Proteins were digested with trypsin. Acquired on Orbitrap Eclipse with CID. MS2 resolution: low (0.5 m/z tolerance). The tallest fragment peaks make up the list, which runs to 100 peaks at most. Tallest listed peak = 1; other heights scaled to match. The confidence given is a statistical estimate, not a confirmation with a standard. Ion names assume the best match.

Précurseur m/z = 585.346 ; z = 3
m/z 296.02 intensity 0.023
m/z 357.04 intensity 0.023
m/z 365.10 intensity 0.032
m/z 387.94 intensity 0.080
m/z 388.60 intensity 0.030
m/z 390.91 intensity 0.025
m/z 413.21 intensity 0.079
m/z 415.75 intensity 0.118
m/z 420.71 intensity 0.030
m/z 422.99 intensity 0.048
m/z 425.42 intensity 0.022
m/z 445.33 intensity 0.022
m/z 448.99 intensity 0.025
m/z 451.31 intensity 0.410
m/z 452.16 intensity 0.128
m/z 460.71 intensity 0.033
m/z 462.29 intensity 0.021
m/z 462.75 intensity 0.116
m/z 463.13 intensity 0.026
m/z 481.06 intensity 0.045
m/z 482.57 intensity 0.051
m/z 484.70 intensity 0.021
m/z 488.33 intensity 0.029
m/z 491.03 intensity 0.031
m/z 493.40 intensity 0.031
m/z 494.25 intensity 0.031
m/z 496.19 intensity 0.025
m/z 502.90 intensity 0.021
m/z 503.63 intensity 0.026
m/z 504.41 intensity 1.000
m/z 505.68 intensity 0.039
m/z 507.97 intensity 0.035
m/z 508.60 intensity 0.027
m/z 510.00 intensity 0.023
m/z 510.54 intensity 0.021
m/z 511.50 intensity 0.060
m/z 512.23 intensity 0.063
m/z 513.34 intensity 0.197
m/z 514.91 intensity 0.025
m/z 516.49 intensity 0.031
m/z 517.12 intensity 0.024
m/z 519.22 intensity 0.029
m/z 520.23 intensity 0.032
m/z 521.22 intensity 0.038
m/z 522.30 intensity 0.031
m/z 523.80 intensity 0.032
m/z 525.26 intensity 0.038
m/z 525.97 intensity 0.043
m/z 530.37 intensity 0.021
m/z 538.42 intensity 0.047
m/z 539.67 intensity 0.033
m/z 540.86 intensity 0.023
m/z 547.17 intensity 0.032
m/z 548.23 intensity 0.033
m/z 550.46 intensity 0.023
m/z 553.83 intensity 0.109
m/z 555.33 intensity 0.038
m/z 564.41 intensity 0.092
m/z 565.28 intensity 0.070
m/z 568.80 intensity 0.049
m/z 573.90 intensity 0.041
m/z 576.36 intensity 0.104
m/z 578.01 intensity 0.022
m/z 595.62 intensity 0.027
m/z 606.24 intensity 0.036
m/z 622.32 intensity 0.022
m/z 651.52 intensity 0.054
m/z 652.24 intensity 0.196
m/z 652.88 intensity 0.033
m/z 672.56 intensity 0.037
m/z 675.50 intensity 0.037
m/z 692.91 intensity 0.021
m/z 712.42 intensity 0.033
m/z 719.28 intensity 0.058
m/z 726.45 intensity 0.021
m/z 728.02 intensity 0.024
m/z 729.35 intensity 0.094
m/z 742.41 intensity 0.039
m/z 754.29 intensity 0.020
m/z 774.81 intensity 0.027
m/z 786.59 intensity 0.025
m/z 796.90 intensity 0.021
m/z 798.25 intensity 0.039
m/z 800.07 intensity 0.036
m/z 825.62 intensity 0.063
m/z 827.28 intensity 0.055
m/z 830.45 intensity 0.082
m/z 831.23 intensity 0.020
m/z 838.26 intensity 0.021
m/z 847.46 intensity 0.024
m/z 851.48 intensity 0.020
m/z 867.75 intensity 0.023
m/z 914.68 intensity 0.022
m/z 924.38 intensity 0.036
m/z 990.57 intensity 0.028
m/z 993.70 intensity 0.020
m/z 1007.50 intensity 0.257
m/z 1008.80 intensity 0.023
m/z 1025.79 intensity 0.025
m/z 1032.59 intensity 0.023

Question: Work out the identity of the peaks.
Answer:
  451.31 y1 +K(tmtpro)
  729.35 y3 +FM
  830.45 y4 +T
  415.75 y4^2
  462.75 b5^2
  652.24 b8^2 +TFM
  564.41 y2-H2O
  1007.50 b6-H2O
  504.41 b6-H2O^2
  452.16 y1 iso1

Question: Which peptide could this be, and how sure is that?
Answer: (tmtpro)-LMYIVTFMK(tmtpro) (good)

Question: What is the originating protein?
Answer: Retinol dehydrogenase 10 (Rdh10, Q8VCH7), residues 292 to 300.

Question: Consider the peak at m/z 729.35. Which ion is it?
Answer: The m/z 729.35 peak is y3, meaning the last 3 residues (FMK), charge 1+.